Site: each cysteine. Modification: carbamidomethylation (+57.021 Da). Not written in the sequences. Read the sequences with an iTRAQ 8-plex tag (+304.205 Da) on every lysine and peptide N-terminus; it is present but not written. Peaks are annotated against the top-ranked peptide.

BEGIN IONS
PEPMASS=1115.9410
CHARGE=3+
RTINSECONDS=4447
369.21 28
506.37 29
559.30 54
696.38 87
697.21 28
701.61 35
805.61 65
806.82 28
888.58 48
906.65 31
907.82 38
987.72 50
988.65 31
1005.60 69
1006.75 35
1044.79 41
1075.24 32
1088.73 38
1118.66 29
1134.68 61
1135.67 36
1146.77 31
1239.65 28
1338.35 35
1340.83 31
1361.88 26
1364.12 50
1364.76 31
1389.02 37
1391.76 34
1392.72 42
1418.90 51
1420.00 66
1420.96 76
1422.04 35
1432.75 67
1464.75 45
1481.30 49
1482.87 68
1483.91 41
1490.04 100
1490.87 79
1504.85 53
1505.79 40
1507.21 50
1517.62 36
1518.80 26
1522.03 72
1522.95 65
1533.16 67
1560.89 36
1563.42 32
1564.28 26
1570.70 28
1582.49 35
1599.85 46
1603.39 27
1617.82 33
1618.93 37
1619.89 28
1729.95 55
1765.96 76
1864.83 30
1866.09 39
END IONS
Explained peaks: 1420.96 (y23++ or b21++), 1005.60 (b7), 1482.87 (y11), 805.61 (b5), 1134.68 (b8), 1504.85 (b11), 1364.12 (b20++), 888.58 (b6-H2O), 1464.75 (y24++), 1483.91 (y11 M+1), 1505.79 (b11 M+1), 1135.67 (b8 M+1), 1006.75 (b7 M+1), 1391.76 (b10), 906.65 (b6), 506.37 (y4 or b2)
Proposed sequence: NSAVETVEQELLFVGSETGKLLAM(+15.99)R
Confidence: 0.99
Modified residues: oxidation on M24 | Calculated monoisotopic mass: 3344.8111 Da | Backbone bonds with an ion: 9 of 24 | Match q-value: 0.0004 | Precursor neutral mass: 3344.801 Da | Residues whose order the peaks leave open: S2-E5, Q9-E10, L12-V14, G15-K20, L21-R25

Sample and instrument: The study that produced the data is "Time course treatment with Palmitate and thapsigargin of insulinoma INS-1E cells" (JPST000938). The sample analysed here came from Rattus rattus. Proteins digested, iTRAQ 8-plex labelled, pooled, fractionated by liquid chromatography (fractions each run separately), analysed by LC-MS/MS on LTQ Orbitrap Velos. Sample conditions: material: INS-1E insulinoma cells; strain: INS-1E. Digestion: trypsin. Setup: LTQ Orbitrap Velos, CID. Low-resolution MS/MS; allow 0.5 m/z on fragment masses.